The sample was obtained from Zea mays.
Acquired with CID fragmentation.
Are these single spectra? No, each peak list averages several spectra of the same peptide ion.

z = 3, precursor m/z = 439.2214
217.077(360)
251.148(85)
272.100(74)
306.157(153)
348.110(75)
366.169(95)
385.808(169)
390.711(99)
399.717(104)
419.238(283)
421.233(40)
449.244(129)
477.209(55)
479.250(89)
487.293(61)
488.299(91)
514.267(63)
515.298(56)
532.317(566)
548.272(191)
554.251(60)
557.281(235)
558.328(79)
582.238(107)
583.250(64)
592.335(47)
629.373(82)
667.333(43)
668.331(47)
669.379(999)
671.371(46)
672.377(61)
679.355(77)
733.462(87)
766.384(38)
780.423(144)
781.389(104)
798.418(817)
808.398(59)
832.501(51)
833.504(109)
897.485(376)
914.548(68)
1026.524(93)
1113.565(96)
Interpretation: AMSEVEHLLMR
Chance of being right: 99%
Modified residues: none | Chemical formula: C55H94N16O17S2 | Theoretical neutral mass: 1314.6424 Da | Explained intensity: 73% | Backbone bonds with an ion: 8 of 10
Peak identities:
217.077(360) [internal-SE]
251.148(85) [internal-HL]
272.100(74) [b3-H2O]
306.157(153) [y2]
348.110(75) [unassigned]
366.169(95) [internal-VEH]
385.808(169) [unassigned]
390.711(99) [y6-H2O++]
399.717(104) [y6++]
419.238(283) [y3]
421.233(40) [unassigned]
449.244(129) [y7++]
477.209(55) [unassigned]
479.250(89) [internal-VEHL]
487.293(61) [unassigned]
488.299(91) [unassigned]
514.267(63) [unassigned]
515.298(56) [y4-NH3]
532.317(566) [y4]
548.272(191) [y9-H2O++]
554.251(60) [unassigned]
557.281(235) [y9++]
558.328(79) [unassigned]
582.238(107) [unassigned]
583.250(64) [unassigned]
592.335(47) [unassigned]
629.373(82) [unassigned]
667.333(43) [unassigned]
668.331(47) [unassigned]
669.379(999) [y5]
671.371(46) [unassigned]
672.377(61) [unassigned]
679.355(77) [unassigned]
733.462(87) [unassigned]
766.384(38) [unassigned]
780.423(144) [unassigned]
781.389(104) [y6-NH3]
798.418(817) [y6]
808.398(59) [unassigned]
832.501(51) [unassigned]
833.504(109) [unassigned]
897.485(376) [y7]
914.548(68) [unassigned]
1026.524(93) [y8]
1113.565(96) [y9]